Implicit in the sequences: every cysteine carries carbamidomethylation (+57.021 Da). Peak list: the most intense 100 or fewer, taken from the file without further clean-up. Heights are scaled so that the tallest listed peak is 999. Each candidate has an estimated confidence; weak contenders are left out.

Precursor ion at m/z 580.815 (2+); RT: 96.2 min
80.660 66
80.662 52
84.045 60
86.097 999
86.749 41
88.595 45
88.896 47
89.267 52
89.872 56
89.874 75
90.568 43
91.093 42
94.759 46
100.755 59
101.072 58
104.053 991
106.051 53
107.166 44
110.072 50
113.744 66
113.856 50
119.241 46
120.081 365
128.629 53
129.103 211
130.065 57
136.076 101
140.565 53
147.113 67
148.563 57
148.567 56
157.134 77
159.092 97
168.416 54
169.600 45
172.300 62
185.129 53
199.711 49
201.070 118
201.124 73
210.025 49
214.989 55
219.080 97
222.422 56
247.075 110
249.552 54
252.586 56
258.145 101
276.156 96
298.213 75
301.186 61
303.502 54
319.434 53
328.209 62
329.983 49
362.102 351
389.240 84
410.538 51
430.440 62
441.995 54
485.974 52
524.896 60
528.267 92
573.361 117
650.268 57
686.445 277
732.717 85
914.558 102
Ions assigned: 84.045 [immonium E-H2O] | 86.097 [immonium L/I] | 104.053 [immonium M] | 129.103 [y1-H2O] | 147.113 [y1] | 157.134 [int(LA-CO)] | 185.129 [int(LA)] | 219.080 [a2] | 247.075 [b2] | 258.145 [y2-H2O] | 276.156 [y2] | 298.213 [int(LLA)] | 362.102 [b3] | 389.240 [y3] | 573.361 [y5] | 686.445 [y6] | 914.558 [y8]
Candidate sequences:
1. MDDLLALLEK	almost certain, 99%
Formula: C51H89N11O17S | Theoretical neutral mass: 1159.6159 Da | Matched intensity: 54% | Backbone bonds with an ion: 7 of 9 | Neutral mass: 1159.615 Da | Residues whose order the peaks leave open: M1-D2, A6-L7

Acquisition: Proteins were subjected to digestion with trypsin. Note that the instrument was Q Exactive.